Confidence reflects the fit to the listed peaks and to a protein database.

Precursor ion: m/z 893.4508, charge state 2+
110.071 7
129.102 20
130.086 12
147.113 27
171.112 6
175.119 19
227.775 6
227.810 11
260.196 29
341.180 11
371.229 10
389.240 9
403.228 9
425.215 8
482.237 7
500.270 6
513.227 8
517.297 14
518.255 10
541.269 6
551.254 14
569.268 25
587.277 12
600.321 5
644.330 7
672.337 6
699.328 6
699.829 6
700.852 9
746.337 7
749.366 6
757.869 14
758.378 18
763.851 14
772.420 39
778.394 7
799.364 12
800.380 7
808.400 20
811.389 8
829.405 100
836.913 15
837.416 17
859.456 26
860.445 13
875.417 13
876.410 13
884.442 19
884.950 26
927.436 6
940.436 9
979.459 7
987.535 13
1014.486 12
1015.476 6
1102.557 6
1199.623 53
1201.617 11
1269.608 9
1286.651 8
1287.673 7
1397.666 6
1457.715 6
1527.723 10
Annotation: {"129.102": "y1-H2O+", "130.086": "y1-NH3+", "147.113": "y1+", "171.112": "b2+", "260.196": "y2+", "341.180": "int. PDK", "371.229": "y3-H2O+", "389.240": "y3+", "425.215": "b6-H2O+", "482.237": "b7-H2O+", "500.270": "y4-NH3+", "513.227": "int. PSAQE", "517.297": "y4+", "569.268": "b8-H2O+", "587.277": "b8+", "600.321": "y11++", "672.337": "y13++", "699.328": "b16++", "699.829": "b16++ iso1", "700.852": "y14++", "749.366": "y16-NH3++", "757.869": "y16++", "763.851": "b17++", "772.420": "y7+", "799.364": "b10+", "808.400": "y17++", "811.389": "b18-H2O++", "836.913": "y18++", "837.416": "y18++ iso1", "859.456": "y8+", "884.442": "p-H2O++", "884.950": "p-NH3++", "927.436": "b11+", "987.535": "y9+", "1014.486": "b12+", "1102.557": "y10+", "1199.623": "y11+", "1269.608": "b15+", "1286.651": "y12+", "1397.666": "b16+", "1457.715": "y15+"}
Call: LGTGGGGSPDKSPSAQELK
Assignment confidence: 0.99
Modifications: none | Calculated mass: 1784.8905 Da | Error: -1.9 ppm | Share of listed intensity explained: 64% | Species: Mus musculus | Neutral mass: 1784.887 Da

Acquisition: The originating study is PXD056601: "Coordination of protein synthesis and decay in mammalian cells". This sample is of Mus musculus origin. Proteins were digested with trypsin. MS/MS on Orbitrap Exploris 480, fragmentation by HCD.